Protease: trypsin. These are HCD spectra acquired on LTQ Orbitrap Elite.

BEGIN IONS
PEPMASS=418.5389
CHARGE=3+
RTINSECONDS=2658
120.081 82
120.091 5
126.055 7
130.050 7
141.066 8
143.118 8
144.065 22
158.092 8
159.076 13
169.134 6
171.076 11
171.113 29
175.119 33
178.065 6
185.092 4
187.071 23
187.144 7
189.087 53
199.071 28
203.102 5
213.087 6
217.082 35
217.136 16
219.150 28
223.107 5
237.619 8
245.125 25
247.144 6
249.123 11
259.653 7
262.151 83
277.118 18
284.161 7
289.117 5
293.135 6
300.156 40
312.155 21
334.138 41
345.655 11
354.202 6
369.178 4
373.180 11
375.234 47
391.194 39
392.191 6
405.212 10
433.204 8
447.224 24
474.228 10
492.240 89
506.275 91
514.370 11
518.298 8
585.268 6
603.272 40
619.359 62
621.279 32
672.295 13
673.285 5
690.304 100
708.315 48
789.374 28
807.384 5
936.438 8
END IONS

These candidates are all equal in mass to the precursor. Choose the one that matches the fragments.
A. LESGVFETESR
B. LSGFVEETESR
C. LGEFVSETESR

Answer: C
Matched b and y fragment ions: 5 for A, 6 for B and 10 for C.

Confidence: confident
Interpreted peaks: F immonium (120.08), a2 (143.12), y1-NH3 (158.09), int GE-CO (159.08), b2 (171.11), y1 (175.12), int GE (187.07), int SE-CO (189.09), int SE-H2O (199.07), int SE (217.08), int FV-CO (219.15), y4-H2O^2 (237.62), y2-NH3 (245.13), int FV (247.14), int EF-CO (249.12), y2 (262.15), int EF (277.12), b3 (300.16), int GEF (334.14), y6-H2O^2 (345.66), y3-H2O (373.18), y3 (391.19), b4 (447.22), y4-H2O (474.23), y4 (492.24), y5-H2O (603.27), y5 (621.28), y6-H2O (690.30), y6 (708.32), y7-H2O (789.37), y7 (807.38), y8-H2O (936.44)